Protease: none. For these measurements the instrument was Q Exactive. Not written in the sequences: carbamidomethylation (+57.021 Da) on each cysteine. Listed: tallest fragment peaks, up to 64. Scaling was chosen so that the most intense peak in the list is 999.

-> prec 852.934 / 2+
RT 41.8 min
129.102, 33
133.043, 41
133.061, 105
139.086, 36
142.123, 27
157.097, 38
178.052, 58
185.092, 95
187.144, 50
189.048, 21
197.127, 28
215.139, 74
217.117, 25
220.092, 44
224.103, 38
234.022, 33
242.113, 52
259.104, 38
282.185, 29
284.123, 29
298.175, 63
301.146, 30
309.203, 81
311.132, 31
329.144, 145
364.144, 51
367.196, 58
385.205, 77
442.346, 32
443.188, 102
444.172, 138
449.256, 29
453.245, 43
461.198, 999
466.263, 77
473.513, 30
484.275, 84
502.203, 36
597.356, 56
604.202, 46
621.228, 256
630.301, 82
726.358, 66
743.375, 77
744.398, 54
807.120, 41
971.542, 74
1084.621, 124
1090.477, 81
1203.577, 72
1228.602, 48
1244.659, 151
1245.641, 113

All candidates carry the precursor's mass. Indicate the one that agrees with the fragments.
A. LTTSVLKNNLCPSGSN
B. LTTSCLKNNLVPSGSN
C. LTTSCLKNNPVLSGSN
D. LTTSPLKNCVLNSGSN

Option A: LTTSVLKNNLCPSGSN. Match counts for b and y ions: 11 for A, 6 for B, 4 for C and 4 for D.

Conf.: 99%
Peaks accounted for: 133.061 [y1], 220.092 [y2], 364.144 [y4], 461.198 [y5], 621.228 [y6], 1090.477 [y10], 1203.577 [y11], 215.139 [b2], 971.542 [b9], 1084.621 [b10], 1244.659 [b11], 743.375 [b14++], 259.104 [y3-H2O], 443.188 [y5-H2O], 444.172 [y5-NH3], 604.202 [y6-NH3], 197.127 [b2-H2O], 298.175 [b3-H2O], 385.205 [b4-H2O], 484.275 [b5-H2O], 597.356 [b6-H2O], 187.144 [a2], 157.097 [internal-PS-CO], 185.092 [internal-PS], 224.103 [internal-PSG-H2O], 242.113 [internal-PSG], 329.144 [internal-PSGS], 502.203 [internal-NNLC], 133.043 [immonium C(cam)]